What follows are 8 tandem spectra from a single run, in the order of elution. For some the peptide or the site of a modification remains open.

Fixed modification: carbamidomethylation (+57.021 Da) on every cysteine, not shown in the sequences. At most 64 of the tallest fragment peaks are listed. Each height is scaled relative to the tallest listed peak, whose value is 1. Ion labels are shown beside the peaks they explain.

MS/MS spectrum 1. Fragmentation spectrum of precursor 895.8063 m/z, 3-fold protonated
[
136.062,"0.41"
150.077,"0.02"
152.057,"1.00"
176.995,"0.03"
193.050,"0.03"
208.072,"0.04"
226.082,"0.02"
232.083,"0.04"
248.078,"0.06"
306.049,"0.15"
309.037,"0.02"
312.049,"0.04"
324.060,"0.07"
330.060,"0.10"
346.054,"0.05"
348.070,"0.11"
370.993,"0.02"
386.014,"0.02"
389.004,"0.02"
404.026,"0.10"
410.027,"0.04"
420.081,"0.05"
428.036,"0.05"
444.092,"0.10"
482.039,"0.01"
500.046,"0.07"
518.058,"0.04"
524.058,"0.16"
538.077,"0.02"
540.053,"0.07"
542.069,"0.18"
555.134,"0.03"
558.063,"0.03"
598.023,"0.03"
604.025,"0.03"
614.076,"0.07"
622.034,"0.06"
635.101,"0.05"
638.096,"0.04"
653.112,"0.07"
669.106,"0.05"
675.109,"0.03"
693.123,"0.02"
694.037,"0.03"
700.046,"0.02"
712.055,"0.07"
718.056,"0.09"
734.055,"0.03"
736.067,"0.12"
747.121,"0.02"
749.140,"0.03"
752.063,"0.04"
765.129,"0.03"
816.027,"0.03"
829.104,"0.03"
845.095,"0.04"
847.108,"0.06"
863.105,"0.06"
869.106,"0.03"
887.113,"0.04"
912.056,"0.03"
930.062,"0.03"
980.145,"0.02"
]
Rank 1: no peptide assigned
Measured neutral mass: 2684.397 Da

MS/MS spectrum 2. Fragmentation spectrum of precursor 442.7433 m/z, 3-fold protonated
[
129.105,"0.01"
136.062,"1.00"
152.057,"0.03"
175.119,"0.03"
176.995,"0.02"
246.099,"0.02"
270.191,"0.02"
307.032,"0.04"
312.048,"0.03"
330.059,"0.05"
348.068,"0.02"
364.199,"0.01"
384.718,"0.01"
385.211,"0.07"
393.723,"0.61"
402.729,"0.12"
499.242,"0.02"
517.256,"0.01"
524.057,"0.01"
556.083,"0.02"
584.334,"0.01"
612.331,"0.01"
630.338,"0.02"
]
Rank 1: no reliable match
Measured neutral mass: 1325.208 Da

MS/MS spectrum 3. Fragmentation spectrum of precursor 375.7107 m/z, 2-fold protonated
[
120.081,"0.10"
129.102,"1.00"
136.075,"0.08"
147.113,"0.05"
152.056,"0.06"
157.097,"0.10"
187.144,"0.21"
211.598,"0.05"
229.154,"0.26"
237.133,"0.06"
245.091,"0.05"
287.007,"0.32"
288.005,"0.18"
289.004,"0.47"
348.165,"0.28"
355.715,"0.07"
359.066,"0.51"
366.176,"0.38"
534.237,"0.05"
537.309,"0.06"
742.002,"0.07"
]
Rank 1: no reliable match
Measured neutral mass: 749.407 Da

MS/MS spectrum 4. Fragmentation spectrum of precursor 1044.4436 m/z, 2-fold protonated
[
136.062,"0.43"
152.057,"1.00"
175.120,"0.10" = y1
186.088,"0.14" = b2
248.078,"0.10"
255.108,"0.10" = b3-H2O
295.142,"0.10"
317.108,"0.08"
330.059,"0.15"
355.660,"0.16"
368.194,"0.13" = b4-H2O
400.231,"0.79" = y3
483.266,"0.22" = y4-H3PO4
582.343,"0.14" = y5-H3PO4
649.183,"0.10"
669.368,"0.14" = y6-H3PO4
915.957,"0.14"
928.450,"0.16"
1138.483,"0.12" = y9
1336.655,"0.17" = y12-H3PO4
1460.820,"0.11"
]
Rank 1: QGSITS(+79.97)PQANEQSVT(+79.97)PQR (confidence 60%); QGS(+79.97)ITSPQANEQSVT(+79.97)PQR (confidence 20%); QGSIT(+79.97)SPQANEQSVT(+79.97)PQR (confidence 5%)
Measured neutral mass: 2086.873 Da

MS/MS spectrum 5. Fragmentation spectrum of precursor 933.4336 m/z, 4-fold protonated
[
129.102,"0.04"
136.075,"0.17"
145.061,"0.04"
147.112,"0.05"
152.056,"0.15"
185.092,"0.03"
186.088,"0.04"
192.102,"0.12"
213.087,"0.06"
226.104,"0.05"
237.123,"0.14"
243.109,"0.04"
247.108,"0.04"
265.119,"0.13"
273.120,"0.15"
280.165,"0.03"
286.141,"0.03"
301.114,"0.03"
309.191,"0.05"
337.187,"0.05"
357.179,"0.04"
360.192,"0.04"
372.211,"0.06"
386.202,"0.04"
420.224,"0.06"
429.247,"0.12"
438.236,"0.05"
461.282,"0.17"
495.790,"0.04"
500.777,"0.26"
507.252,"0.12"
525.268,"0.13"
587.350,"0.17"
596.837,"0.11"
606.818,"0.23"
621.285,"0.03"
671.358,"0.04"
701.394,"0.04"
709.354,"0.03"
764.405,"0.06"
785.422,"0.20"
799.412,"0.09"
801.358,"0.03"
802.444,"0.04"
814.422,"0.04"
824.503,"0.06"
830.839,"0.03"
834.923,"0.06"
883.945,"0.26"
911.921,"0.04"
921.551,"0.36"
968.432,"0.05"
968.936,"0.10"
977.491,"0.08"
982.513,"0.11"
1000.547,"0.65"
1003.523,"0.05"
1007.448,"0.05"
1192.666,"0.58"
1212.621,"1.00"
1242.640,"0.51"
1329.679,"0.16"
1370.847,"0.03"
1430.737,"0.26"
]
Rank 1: none found
Measured neutral mass: 3729.705 Da

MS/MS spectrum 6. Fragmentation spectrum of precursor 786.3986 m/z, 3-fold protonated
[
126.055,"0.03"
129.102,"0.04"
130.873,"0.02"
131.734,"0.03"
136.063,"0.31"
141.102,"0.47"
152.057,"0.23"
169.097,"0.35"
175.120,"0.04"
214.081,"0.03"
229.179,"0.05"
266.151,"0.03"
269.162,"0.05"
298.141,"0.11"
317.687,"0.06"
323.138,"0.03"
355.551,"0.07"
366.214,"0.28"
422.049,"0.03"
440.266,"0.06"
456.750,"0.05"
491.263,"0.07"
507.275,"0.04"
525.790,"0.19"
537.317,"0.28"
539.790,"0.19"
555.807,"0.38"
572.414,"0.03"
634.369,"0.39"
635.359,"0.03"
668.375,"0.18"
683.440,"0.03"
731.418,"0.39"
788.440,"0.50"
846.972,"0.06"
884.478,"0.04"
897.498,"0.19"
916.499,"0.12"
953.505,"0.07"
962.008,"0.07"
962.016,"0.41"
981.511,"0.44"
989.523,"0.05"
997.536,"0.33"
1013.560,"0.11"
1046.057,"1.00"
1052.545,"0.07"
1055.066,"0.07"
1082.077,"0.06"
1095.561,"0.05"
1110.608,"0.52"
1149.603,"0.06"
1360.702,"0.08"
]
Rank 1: unknown
Measured neutral mass: 2356.174 Da

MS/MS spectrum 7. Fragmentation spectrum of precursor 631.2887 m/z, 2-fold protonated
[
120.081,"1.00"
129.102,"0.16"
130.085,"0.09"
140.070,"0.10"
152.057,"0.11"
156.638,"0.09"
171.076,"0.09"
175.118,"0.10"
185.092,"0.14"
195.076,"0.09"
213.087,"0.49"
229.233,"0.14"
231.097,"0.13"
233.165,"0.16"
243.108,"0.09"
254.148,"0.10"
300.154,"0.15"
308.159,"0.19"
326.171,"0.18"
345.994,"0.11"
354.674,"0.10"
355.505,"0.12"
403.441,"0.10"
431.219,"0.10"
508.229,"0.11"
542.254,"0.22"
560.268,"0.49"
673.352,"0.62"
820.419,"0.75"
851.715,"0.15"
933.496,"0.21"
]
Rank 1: unidentified
Measured neutral mass: 1260.563 Da

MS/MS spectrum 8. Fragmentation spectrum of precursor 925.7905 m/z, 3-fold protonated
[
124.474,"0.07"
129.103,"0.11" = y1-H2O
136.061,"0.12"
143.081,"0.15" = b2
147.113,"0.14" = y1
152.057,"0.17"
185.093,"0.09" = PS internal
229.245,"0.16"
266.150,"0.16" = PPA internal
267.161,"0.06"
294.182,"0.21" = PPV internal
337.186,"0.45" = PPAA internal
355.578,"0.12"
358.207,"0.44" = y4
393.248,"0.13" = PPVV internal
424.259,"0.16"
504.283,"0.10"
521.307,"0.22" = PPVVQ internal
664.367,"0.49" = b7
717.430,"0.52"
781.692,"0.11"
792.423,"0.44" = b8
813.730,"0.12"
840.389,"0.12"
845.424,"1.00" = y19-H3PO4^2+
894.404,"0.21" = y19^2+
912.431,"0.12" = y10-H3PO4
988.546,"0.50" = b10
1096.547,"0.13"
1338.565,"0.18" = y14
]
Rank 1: AAEPPVVQPVPPAALSGPSGEEGLS(+79.97)PGGK (confidence 90%)
Elemental formula: C119H192N31O43P
Backbone bonds with an ion: 7 of 28
Measured neutral mass: 2774.350 Da

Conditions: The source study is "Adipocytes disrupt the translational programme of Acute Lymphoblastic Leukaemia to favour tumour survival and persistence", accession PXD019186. Derived from Homo sapiens. The study asks how bone marrow adipocytes change the signalling of acute lymphoblastic leukaemia cells. Nalm-6 cells were co-cultured with 3T3-L1 adipocytes or pre-adipocytes for 24 or 72 h, then profiled by label-free phosphoproteomics. There were two biological replicates per condition, each injected twice. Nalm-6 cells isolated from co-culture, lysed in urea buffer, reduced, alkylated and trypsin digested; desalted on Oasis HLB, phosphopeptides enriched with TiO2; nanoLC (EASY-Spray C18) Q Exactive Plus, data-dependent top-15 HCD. Experimental condition: strain: Nalm-6; material: leukaemia cells isolated from co-culture; health: acute lymphoblastic leukaemia; medium: RPMI 1640 with 10% FBS; extract: phosphopeptides (TiO2 enrichment). Proteins were digested with trypsin.